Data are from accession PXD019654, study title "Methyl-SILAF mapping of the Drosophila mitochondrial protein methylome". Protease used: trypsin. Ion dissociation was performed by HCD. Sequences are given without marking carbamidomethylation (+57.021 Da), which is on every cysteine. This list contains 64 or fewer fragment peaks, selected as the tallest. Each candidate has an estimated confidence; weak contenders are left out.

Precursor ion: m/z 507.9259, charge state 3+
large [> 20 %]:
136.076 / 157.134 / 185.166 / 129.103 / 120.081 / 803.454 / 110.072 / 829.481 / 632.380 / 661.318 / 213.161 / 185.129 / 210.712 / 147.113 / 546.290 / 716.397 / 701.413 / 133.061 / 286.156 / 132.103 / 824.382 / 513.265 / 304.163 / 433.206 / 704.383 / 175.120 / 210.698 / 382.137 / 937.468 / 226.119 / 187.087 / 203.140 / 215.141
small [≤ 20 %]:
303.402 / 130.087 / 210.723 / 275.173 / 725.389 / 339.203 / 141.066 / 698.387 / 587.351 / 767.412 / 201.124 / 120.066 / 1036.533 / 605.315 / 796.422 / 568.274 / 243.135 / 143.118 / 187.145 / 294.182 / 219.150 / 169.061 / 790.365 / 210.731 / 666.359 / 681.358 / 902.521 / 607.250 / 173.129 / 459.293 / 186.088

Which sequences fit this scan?
ANGDKVLYDLEER
Probability: 99%
Other possibilities: none close

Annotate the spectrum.
136.076 Y immonium, 169.061 b2-NH3, 175.120 y1, 186.088 b2, 286.156 y2-H2O, 304.163 y2, 433.206 y3, 546.290 y4, 568.274 b6-NH3, 661.318 y5, 681.358 b7-NH3, 698.387 b7, 824.382 y6, 937.468 y7, 1036.533 y8